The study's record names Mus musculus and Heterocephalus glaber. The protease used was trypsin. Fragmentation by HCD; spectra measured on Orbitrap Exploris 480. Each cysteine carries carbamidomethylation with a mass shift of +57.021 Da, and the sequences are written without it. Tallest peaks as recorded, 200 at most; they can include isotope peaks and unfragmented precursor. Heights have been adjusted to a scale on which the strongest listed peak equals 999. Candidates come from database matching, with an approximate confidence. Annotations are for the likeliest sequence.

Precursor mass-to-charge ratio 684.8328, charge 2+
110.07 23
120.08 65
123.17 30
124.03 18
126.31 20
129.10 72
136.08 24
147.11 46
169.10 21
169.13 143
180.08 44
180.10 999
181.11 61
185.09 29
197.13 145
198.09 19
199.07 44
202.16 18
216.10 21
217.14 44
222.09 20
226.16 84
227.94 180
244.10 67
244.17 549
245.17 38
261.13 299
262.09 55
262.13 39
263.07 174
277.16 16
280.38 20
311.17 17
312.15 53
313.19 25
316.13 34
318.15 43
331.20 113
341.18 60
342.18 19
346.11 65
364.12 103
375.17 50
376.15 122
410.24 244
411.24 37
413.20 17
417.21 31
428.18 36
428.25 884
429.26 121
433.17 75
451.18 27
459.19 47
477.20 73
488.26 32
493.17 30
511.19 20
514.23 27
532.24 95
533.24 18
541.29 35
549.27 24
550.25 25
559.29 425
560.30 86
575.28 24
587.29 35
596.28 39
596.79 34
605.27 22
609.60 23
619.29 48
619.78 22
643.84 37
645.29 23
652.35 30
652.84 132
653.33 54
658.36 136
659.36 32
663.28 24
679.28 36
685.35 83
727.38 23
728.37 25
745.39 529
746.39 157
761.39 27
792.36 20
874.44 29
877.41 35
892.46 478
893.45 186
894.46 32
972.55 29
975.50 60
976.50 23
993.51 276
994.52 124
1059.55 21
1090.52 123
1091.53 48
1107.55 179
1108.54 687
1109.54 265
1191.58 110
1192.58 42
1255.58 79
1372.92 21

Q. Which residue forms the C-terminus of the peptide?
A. K, that is, lysine.

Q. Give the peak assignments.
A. 147.11 y_1; 244.17 y_2; 331.20 y_3; 428.25 y_4; 559.29 y_5; 658.36 y_6; 745.39 y_7; 892.46 y_8; 993.51 y_9; 1108.54 y_10; 1255.58 y_11; 261.13 b_2; 376.15 b_3; 477.20 b_4; 129.10 y_1-18; 226.16 y_2-18; 313.19 y_3-18; 410.24 y_4-18; 727.38 y_7-18; 728.37 y_7-17; 874.44 y_8-18; 975.50 y_9-18; 488.26 y_9-18^2; 1090.52 y_10-18; 1191.58 y_11-64; 619.29 y_11-18^2; 619.78 y_11-17^2; 197.13 b_2-64; 312.15 b_3-64; 459.19 b_4-18; 792.36 b_7-18; 877.41 b_8-64; 185.09 internal PS; 263.07 internal M(ox)N(deam); 318.15 internal SVM; 346.11 internal M(ox)N(deam)T-18; 364.12 internal M(ox)N(deam)T; 451.18 internal N(deam)TFS; 120.08 imm F; 245.17 y_2+i; 262.13 b_2+i; 411.24 y_4-18+i; 429.26 y_4+i; 560.30 y_5+i; 659.36 y_6+i; 746.39 y_7+i; 893.45 y_8+i; 894.46 y_8+2i; 976.50 y_9-18+i; 1091.53 y_10-18+i; 1109.54 y_10+i; 1192.58 y_11-64+i

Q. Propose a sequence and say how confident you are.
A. IM(ox)N(deam)TFSVMPSPK, probability 0.99

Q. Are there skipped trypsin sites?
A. No missed sites.

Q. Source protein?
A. Tubulin beta-6 chain (Tubb6, Q922F4, Mus musculus), residues 163 to 174 (not unique: other genes encoding it, 5).

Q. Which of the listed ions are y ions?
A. y1, y2, y3, y4, y5, y6, y7, y8, y9, y10 and y11.